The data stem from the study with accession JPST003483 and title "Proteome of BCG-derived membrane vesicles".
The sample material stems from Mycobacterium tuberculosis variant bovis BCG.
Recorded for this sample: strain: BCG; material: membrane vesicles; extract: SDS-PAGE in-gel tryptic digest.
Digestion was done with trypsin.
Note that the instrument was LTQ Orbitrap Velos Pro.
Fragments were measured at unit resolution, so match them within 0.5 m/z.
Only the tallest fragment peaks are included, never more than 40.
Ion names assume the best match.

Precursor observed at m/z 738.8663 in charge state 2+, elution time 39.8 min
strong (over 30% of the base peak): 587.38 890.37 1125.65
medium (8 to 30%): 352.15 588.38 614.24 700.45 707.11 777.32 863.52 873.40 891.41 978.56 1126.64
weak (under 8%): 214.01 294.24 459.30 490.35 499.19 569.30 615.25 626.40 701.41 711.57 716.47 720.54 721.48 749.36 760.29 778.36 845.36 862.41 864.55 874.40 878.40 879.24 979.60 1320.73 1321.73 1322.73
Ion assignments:
- y2, 294.24
- y4, 490.35
- y5, 587.38
- y6, 700.45
- y7, 863.52
- y8, 978.56
- y9, 1125.65
- b2, 352.15
- b3, 499.19
- b4, 614.24
- b5, 777.32
- b6, 890.37
- y5-H2O, 569.30
- b5-NH3, 760.29
- b6-NH3, 873.40
- a5, 749.36
- a6, 862.41
- y5 M+1, 588.38
- b4 M+1, 615.25
- y6 M+1, 701.41
- b5 M+1, 778.36
- y7 M+1, 864.55
- b6-NH3 M+1, 874.40
- b6 M+1, 891.41
- y8 M+1, 979.60
- y9 M+1, 1126.64
Peptide call: (cam)-FM(ox)FDYIPPVFK
Reliability: highly likely
Modified residues: carbamidomethylation on the N-terminus and oxidation on M2 | Elemental formula: C74H101N13O17S | Monoisotopic mass: 1475.7159 Da | Precursor mass error: +1.4 ppm | Intensity explained: 86% | Cleavages seen: 7 of 10 | Order taken from the database: F1-M2, P8-V9, F10-K11